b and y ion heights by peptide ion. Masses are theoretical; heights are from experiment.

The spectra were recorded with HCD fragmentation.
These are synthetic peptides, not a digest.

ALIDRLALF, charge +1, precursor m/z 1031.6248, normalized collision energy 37
185.128; 66.0 b(2)
298.213; 32.0 b(3)
413.239; 24.0 b(4)
569.341; 59.0 b(5)
619.393; 100.0 y(5)
753.462; 26.0 b(7)
866.546; 19.0 b(8)

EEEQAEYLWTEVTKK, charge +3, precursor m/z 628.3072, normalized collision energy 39
147.113; 35.6 y(1)
259.092; 30.5 b(2)
275.208; 52.5 y(2)
353.211; 3.4 y(6) 2+
376.255; 83.1 y(3)
388.135; 6.8 b(3)
446.250; 6.8 y(7) 2+
475.324; 52.5 y(4)
502.792; 6.8 y(8) 2+
584.324; 6.8 y(9) 2+
587.231; 11.9 b(5)
604.366; 44.1 y(5)
648.845; 1.7 y(10) 2+
684.364; 3.4 y(11) 2+
705.414; 100.0 y(6)
716.273; 8.5 b(6)
879.337; 1.7 b(7)
891.493; 94.9 y(7)
1004.578; 28.8 y(8)
1167.641; 13.6 y(9)
1296.683; 3.4 y(10)
1367.721; 3.4 y(11)

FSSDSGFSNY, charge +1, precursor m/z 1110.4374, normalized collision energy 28
182.081; 4.2 y(1)
235.108; 32.3 b(2)
296.124; 38.5 y(2)
322.140; 8.3 b(3)
383.156; 41.7 y(3)
437.167; 51.0 b(4)
524.199; 34.4 b(5)
530.225; 26.0 y(4)
581.220; 100.0 b(6)
587.246; 16.7 y(5)
674.278; 40.6 y(6)
728.289; 84.4 b(7)
789.305; 9.4 y(7)
815.321; 40.6 b(8)
876.337; 24.0 y(8)
929.364; 31.2 b(9)
963.369; 4.2 y(9)

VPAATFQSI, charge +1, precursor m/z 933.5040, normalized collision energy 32
132.102; 13.0 y(1)
197.128; 59.0 b(2)
219.134; 6.0 y(2)
268.166; 72.0 b(3)
339.203; 100.0 b(4)
347.193; 29.0 y(3)
440.250; 96.0 b(5)
494.261; 9.0 y(4)
587.319; 51.0 b(6)
595.309; 6.0 y(5)
666.346; 3.0 y(6)
715.377; 50.0 b(7)
802.409; 14.0 b(8)
834.436; 39.0 y(8)

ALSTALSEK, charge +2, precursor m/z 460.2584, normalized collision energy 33
147.113; 20.0 y(1)
185.128; 35.0 b(2)
272.160; 6.0 b(3)
276.155; 11.0 y(2)
363.187; 41.0 y(3)
373.208; 6.0 b(4)
476.271; 23.0 y(4)
547.309; 34.0 y(5)
648.356; 21.0 y(6)
735.388; 100.0 y(7)
848.472; 5.0 y(8)

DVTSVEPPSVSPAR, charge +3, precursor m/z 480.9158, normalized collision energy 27
172.108; 10.0 y(3) 2+
175.119; 9.0 y(1)
215.103; 27.0 b(2)
215.624; 8.0 y(4) 2+
246.156; 2.0 y(2)
316.150; 7.0 b(3)
343.209; 34.0 y(3)
357.201; 13.0 y(7) 2+
405.727; 100.0 y(8) 2+
430.241; 67.0 y(4)
502.251; 5.0 b(5)
529.309; 23.0 y(5)
613.822; 2.0 y(12) 2+
616.341; 32.0 y(6)
631.293; 25.0 b(6)
713.394; 30.0 y(7)
728.346; 5.0 b(7)
810.447; 30.0 y(8)
912.431; 5.0 b(9)
939.489; 5.0 y(9)

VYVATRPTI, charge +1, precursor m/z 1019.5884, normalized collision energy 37
233.150; 6.0 y(2)
263.139; 100.0 b(2)
330.202; 39.0 y(3)
362.207; 41.0 b(3)
433.245; 14.0 b(4)
486.303; 7.0 y(4)
587.351; 6.0 y(5)
690.393; 35.0 b(6)
757.457; 5.0 y(7)

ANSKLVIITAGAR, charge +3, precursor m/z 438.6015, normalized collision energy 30
175.119; 30.0 y(1)
186.087; 4.0 b(2)
187.611; 2.0 y(4) 2+
238.135; 3.0 y(5) 2+
246.156; 1.0 y(2)
273.119; 2.0 b(3)
294.677; 1.0 y(6) 2+
303.178; 31.0 y(3)
363.729; 1.0 b(7) 2+
374.215; 43.0 y(4)
401.214; 3.0 b(4)
475.262; 100.0 y(5)
514.298; 11.0 b(5)
570.343; 4.0 b(12) 2+
588.346; 27.0 y(6)
613.367; 32.0 b(6)
701.430; 4.0 y(7)
726.451; 29.0 b(7)
800.499; 1.0 y(8)
839.535; 4.0 b(8)
913.583; 1.0 y(9)

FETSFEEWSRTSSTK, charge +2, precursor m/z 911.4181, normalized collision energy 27
147.113; 36.0 y(1)
248.160; 16.0 y(2)
277.118; 49.0 b(2)
335.193; 21.0 y(3)
378.166; 21.0 b(3)
422.225; 10.0 y(4)
465.198; 11.0 b(4)
523.272; 15.0 y(5)
679.323; 11.0 y(11) 2+
700.810; 10.0 b(11) 2+
722.839; 26.0 y(12) 2+
741.309; 9.0 b(6)
766.405; 20.0 y(7)
773.363; 100.0 y(13) 2+
837.884; 22.0 y(14) 2+
952.485; 42.0 y(8)
1081.527; 41.0 y(9)
1210.570; 48.0 y(10)
1357.638; 32.0 y(11)
1444.670; 31.0 y(12)
1487.644; 21.0 b(12)
1545.718; 20.0 y(13)
1574.676; 14.0 b(13)
1675.724; 14.0 b(14)

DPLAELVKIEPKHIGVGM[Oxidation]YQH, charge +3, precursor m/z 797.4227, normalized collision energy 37
156.077; 100.0 y(1)
213.087; 25.0 b(2)
284.135; 4.0 y(2)
326.171; 26.0 b(3)
397.208; 19.0 b(4)
447.199; 4.0 y(3)
526.251; 23.0 b(5)
529.248; 3.0 y(9) 2+
639.335; 12.0 b(6)
651.255; 6.0 y(5)
738.403; 6.0 b(7)
807.345; 14.0 y(7)
920.429; 7.0 y(8)
979.582; 3.0 b(9)
1108.625; 3.0 b(10)
1282.636; 3.0 y(11)

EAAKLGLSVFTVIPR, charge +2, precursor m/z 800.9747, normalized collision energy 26
175.119; 4.0 y(1)
201.087; 5.0 b(2)
272.124; 9.0 b(3)
272.172; 26.0 y(2)
385.256; 17.0 y(3)
400.219; 24.0 b(4)
484.324; 5.0 y(4)
513.303; 48.0 b(5)
570.325; 12.0 b(6)
585.372; 12.0 y(5)
665.416; 31.0 y(12) 2+
683.409; 21.0 b(7)
700.935; 23.0 y(13) 2+
732.440; 23.0 y(6)
736.453; 10.0 y(14) 2+
770.441; 9.0 b(8)
831.509; 17.0 y(7)
869.509; 8.0 b(9)
918.541; 48.0 y(8)
1016.578; 5.0 b(10)
1031.625; 15.0 y(9)
1088.646; 100.0 y(10)
1117.625; 1.0 b(11)
1201.730; 61.0 y(11)
1216.694; 6.0 b(12)
1329.778; 12.0 b(13)

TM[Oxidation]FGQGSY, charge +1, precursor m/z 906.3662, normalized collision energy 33
182.081; 12.0 y(1)
249.090; 100.0 b(2)
269.113; 9.0 y(2)
326.135; 5.0 y(3)
396.159; 31.0 b(3)
453.180; 13.0 b(4)
454.193; 11.0 y(4)
511.215; 8.0 y(5)
581.239; 7.0 b(5)
658.283; 13.0 y(6)